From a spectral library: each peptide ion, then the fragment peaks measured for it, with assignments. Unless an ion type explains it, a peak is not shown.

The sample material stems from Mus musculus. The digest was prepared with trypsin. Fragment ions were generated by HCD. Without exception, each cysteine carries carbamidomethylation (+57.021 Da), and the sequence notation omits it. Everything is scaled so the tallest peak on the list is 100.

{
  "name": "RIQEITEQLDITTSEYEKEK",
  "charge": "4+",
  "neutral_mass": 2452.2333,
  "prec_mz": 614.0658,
  "mz": [197.128, 201.123, 203.102, 213.087, 215.138, 229.117, 231.097, 240.097, 258.107, 258.144, 270.192, 357.175, 359.154, 362.211, 371.218, 398.250, 404.251, 426.731, 499.297, 527.293, 557.765, 612.381, 640.376, 671.820, 696.353, 723.413, 728.362, 741.424, 783.387, 783.882, 792.388, 825.395, 856.914, 870.468, 907.434, 912.428, 998.523, 1013.477, 1114.523, 1227.615, 1342.634, 1455.710],
  "h": [10, 22, 9, 5, 6, 12, 10, 11, 8, 5, 7, 5, 10, 9, 16, 21, 8, 5, 18, 100, 17, 9, 44, 21, 11, 20, 16, 25, 9, 20, 7, 10, 7, 19, 9, 23, 17, 27, 41, 11, 17, 7],
  "ion": ["int. IT-18", "int. LD-28", "int. TT", "int. TE-18", "int. IT", "int. LD", "int. TE", "int. QE-18", "int. QE", "y(2)-18", "b(2)", "int. QLD", "int. TEQ", "b(6)-18^2", "b(6)^2", "b(3)", "y(3)", "b(7)-18^2", "a(4)", "b(4)", "y(9)^2", "a(5)", "b(5)", "y(11)^2", "y(5)", "b(6)-18", "y(12)^2", "b(6)", "y(13)-18^2", "y(13)-17^2", "y(13)^2", "y(6)", "y(14)^2", "b(7)", "y(15)^2", "y(7)", "b(8)", "y(8)", "y(9)", "y(10)", "y(11)", "y(12)"]
}
ID confidence: very strong, 99%